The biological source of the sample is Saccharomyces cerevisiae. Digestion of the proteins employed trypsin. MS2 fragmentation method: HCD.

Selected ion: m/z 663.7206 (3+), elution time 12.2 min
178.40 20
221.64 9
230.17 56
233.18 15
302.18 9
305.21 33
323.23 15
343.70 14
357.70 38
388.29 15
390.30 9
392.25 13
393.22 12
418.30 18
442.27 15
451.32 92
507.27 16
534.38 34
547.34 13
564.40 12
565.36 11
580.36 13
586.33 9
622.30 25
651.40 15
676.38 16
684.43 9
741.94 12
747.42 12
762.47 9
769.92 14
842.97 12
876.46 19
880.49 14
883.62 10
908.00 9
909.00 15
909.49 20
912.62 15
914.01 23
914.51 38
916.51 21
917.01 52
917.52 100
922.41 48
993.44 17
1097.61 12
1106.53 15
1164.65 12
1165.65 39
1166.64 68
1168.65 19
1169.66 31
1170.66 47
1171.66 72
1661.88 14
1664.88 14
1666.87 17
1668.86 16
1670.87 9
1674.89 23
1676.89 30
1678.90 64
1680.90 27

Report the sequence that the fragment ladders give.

Taking the precursor at m/z 663.7206 with its charge of 3+, we get a neutral mass of 1988.140 Da.

The b ions, taken from the N-terminus, build up from a proton (1.007):
b1 392.25: +391.24 = S with the terminal +304.21
b2 507.27: +115.02 = D
b3 622.30: +115.03 = D
b 922.41: +300.11 = a gap that fits H + Y, or N + W (order open)
b 993.44: +71.03 = A
b 1106.53: +113.09 = L/I
Last b ion to whole peptide (MH+, less water): 864.61 = maybe K(+304.21) + K(+304.21)

Result: (+304.21)-SDD<gap 300.11>AL<gap 864.61>, incomplete where a mass is shown. Leu and Ile weigh the same, so both are written L.

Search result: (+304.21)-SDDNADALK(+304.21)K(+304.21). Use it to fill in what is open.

NAD accounts for the 300.11 gap (calc. 300.107).
K(+304.21)K(+304.21) accounts for the 864.61 gap (calc. 864.604).
Peptide mass: 1988.136 Da (calculated).

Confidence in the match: 0.99
Labelled peaks:
305.21	cleaved tag
392.25	b1
451.32	y1
507.27	b2
534.38	y4^2
622.30	b3
684.43	y7^2
741.94	y8^2
769.92	b9^2
883.62	y2
922.41	b6
993.44	b7
1106.53	b8